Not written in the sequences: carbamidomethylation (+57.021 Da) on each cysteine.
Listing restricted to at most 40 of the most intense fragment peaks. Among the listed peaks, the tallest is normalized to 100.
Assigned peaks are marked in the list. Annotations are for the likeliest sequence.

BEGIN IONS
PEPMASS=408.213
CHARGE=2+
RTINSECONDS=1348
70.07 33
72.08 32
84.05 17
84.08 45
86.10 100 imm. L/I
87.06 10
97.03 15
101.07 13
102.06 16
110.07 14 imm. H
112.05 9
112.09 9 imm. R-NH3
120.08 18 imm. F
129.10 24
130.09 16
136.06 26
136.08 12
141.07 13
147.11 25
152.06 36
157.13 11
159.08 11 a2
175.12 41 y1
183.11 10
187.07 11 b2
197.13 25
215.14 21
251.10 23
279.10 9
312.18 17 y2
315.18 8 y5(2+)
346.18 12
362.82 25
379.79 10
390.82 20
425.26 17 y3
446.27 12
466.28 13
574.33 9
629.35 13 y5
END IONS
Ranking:
- ADGFIHR [near certain, 98%]
PTMs: none; Elemental formula: C36H54N12O10; Theoretical neutral mass: 814.4086 Da; Intensity explained: 32%; Bond coverage: 4 of 6; Protein match: C-type lectin domain family 2 member A (CLEC2A, Q6UVW9); Protein positions: 11-17; Organism: Homo sapiens; Residues the ladder does not order: A1-D2, G3-F4

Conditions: The sample was sourced from Homo sapiens. Sample details: time: 3 h; method: label-free. The protease here was trypsin. Ion dissociation was performed by HCD.